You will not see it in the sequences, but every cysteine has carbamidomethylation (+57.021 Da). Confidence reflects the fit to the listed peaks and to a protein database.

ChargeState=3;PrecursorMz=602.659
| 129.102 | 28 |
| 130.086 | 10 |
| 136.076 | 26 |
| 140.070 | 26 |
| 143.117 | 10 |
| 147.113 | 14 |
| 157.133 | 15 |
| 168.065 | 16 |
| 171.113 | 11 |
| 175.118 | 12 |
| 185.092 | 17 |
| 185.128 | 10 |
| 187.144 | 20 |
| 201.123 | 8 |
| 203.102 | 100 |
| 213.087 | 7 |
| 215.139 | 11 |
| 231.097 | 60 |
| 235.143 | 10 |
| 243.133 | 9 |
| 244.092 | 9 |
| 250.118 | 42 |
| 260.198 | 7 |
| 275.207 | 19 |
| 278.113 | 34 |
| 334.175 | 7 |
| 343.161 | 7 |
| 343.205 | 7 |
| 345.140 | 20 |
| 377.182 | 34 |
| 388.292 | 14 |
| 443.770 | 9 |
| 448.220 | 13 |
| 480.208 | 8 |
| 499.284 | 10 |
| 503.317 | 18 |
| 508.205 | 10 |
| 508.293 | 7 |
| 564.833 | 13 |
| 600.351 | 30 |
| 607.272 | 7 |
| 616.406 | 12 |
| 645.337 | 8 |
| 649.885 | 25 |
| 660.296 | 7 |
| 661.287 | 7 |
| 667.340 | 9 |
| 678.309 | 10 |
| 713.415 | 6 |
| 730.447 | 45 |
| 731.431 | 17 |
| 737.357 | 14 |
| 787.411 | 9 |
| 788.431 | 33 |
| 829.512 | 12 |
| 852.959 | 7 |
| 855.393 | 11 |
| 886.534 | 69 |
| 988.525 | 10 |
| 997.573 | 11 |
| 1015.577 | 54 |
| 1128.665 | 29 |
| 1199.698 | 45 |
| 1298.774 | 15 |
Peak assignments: 147.11 is y1+ +K, 275.21 is y2+ +K, 388.29 is y3+ +I, 503.32 is y4+ +D, 616.41 is y5+ +L, 730.45 is y6+ +N, 829.51 is y7+ +V, 886.53 is y8+ +G, 443.77 is y8++, 1015.58 is y9+ +E, 508.29 is y9++, 1128.67 is y10+ +L, 564.83 is y10++, 1199.70 is y11+ +A, 600.35 is y11++, 1298.77 is y12+ +V, 649.89 is y12++, 788.43 is y14++ +NY, 852.96 is y15++ +E, 231.10 is b2+ +TE, 345.14 is b3+ +N, 508.21 is b4+ +Y, 607.27 is b5+ +V, 678.31 is b6+ +A, 129.10 is y1-H2O+, 130.09 is y1-NH3+, 713.42 is y6-NH3+, 997.57 is y9-H2O+, 499.28 is y9-H2O++, 213.09 is b2-H2O+, 660.30 is b6-H2O+, 661.29 is b6-NH3+, 203.10 is a2+, 480.21 is a4+, 143.12 is internal-VA-CO, 157.13 is internal-AL-CO, 171.11 is internal-VA, 185.13 is internal-AL, 215.14 is internal-LE-CO, 243.13 is internal-LE, 244.09 is internal-EN, 250.12 is internal-NY-CO, 278.11 is internal-NY, 334.18 is internal-YVA, 343.16 is internal-NLD, 377.18 is internal-NYV, 448.22 is internal-NYVA, 136.08 is imm. Y
Leading candidate: TENYVALEGVNLDIKK (99%)
Mods: none
Elemental formula: C80H132N20O27
Theoretical neutral mass: 1804.9571 Da
Share of listed intensity explained: 83%
Bonds covered: 15 of 15
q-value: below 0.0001
Precursor neutral mass: 1804.955 Da
Residues the ladder does not order: none

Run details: Experimental condition: organism: Synechococcus; treatment: cyanophage infection. Cleavage enzyme: trypsin. Fragmentation by HCD; spectra measured on Q Exactive.